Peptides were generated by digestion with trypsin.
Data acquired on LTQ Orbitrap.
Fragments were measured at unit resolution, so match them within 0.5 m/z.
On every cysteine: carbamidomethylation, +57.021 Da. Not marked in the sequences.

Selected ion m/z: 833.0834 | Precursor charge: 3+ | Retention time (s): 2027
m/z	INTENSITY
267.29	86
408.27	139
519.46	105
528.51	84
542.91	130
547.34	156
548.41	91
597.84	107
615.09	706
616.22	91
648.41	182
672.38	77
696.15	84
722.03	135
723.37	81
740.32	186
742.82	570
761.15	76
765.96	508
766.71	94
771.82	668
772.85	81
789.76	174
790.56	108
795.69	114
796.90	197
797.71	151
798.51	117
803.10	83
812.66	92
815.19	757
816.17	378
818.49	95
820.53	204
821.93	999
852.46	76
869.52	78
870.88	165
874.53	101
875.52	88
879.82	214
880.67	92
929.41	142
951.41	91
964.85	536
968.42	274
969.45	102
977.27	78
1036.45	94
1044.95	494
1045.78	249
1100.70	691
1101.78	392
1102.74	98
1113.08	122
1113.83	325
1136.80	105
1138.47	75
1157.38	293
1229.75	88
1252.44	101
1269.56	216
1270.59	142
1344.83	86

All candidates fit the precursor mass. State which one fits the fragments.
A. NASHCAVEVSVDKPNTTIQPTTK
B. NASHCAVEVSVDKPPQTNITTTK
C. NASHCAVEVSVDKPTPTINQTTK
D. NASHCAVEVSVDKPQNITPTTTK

The peptide is NASHCAVEVSVDKPQNITPTTTK (D).

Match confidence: firm
Interpreted peaks: {"y15^2": 815.19, "y11^2": 615.09, "y10": 1100.70, "y21^3": 771.82, "y20^3": 742.82, "y18^2": 964.85, "y19^2": 1044.95, "y10 M+1": 1101.78, "b9": 968.42, "b12": 1269.56, "y16^2": 879.82, "b7": 740.32, "y6": 648.41, "y5": 547.34, "b12 M+1": 1270.59, "y17^2": 929.41, "y13^2": 722.03, "y20^2": 1113.08, "b9 M+1": 969.45, "b9-17": 951.41, "y8": 875.52, "b10^2": 528.51, "b15-18^2": 803.10, "b7-17": 723.37, "y12^2": 672.38, "b8-17": 852.46}